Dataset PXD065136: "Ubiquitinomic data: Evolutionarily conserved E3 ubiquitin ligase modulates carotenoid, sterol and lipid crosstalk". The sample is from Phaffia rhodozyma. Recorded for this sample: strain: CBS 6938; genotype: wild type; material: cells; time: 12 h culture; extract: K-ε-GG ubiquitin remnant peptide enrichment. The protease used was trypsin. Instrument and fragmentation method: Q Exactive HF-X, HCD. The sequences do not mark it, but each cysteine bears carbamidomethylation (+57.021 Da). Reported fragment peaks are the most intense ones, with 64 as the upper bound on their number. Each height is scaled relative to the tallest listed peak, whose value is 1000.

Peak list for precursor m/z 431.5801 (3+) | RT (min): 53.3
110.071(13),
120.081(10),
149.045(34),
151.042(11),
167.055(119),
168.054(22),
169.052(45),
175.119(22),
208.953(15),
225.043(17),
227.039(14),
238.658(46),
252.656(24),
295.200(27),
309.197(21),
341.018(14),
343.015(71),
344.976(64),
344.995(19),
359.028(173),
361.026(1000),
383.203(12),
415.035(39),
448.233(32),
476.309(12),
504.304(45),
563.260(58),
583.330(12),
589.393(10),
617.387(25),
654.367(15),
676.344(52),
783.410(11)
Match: HRPIILDCLR
Estimated probability: 90%
PTMs: only the fixed ones; Chemical formula: C56H97N19O14S; Precursor error: +0.1 ppm; Intensity explained: 15%; Protein match: AP-1 complex subunit gamma (A0A0F7SW99); Protein positions: 345-354; Species: Phaffia rhodozyma; Measured neutral mass: 1291.718 Da
Interpreted peaks:
110.071(13) [imm H],
120.081(10) [?],
149.045(34) [?],
151.042(11) [?],
167.055(119) [?],
168.054(22) [?],
169.052(45) [?],
175.119(22) [y1],
208.953(15) [?],
225.043(17) [?],
227.039(14) [?],
238.658(46) [?],
252.656(24) [b4 2+],
295.200(27) [?],
309.197(21) [b5 2+],
341.018(14) [?],
343.015(71) [?],
344.976(64) [?],
344.995(19) [?],
359.028(173) [?],
361.026(1000) [?],
383.203(12) [?],
415.035(39) [?],
448.233(32) [y3],
476.309(12) [a4],
504.304(45) [b4],
563.260(58) [y4],
583.330(12) [?],
589.393(10) [a5],
617.387(25) [b5],
654.367(15) [?],
676.344(52) [y5],
783.410(11) [?]